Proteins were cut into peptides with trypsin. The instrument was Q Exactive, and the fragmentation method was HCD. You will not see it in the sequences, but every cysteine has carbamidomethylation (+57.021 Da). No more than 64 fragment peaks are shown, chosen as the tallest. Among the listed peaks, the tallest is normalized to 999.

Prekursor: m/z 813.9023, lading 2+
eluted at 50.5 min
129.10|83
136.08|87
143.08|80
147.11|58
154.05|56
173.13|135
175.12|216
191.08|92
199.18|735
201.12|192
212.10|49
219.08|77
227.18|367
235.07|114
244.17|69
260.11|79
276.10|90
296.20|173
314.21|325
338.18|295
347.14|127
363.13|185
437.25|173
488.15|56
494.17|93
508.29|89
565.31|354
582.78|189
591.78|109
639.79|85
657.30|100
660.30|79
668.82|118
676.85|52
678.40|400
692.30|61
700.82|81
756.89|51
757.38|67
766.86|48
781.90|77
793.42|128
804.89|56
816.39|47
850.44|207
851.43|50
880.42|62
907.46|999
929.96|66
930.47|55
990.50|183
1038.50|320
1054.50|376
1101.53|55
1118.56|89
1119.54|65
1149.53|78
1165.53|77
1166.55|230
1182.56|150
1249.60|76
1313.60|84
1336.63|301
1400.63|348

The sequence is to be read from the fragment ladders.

The 2+ precursor at m/z 813.9023 corresponds to a neutral mass of 1625.790 Da.

y ladder as read from the C-terminus, with water plus a proton (19.018) as the base:
y1 175.12: +156.10 = R
y2 338.18: +163.06 = Y
y3 437.25: +99.07 = V
y4 508.29: +71.04 = A
y5 565.31: +57.02 = G
y6 678.40: +113.09 = L/I
y7 793.42: +115.02 = D
y8 850.44: +57.02 = G
y9 907.46: +57.02 = G
y10 1054.50: +147.04 = M(+15.99)
y11 1182.56: +128.06 = Q
y12 1313.60: +131.04 = M
y13 1400.63: +87.03 = S
Delta mass, final y ion to intact peptide (MH+): 226.17 = maybe L/I + L/I

b ions: N-terminus first, starting mass one proton (1.007):
b2 227.18: +226.17 = maybe L/I + L/I
b3 314.21: +87.03 = S

From these steps alone: [gap 226.17]SMQM[Oxidation]GGDLGAVYR. Each L may be isoleucine.

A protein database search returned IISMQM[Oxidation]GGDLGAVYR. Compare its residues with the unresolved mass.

II accounts for the 226.17 gap (calc. 226.168).
The whole peptide comes to 1625.791 Da, against 1625.790 measured.

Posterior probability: 95%
Assignments:
y9	907.46
a2	199.18
y6	678.40
y10	1054.50
b2	227.18
y5	565.31
y13	1400.63
b3	314.21
y13-CH4SO	1336.63
y2	338.18
y1	175.12
y8	850.44
internal-IS	201.12
y11-H2O(2+)	582.78
y10-CH4SO	990.50
b3-H2O	296.20
y3	437.25
y11	1182.56
internal-IS-CO	173.13
y7	793.42
internal-SMQ	347.14
y13-CH4SO(2+)	668.82
y11(2+)	591.78
y12(2+)	657.30
internal-SMQM[Oxidation]	494.17
internal-SM-CO	191.08
internal-QM[Oxidation]	276.10
y11-CH4SO	1118.56
y4	508.29
Y immonium	136.08
y12	1313.60
y13(2+)	700.82
internal-MQ	260.11
internal-SM	219.08
parent-CH4SO(2+)	781.90
y11-NH3	1165.53
y12-CH4SO	1249.60
y13-NH3(2+)	692.30
parent-H2O(2+)	804.89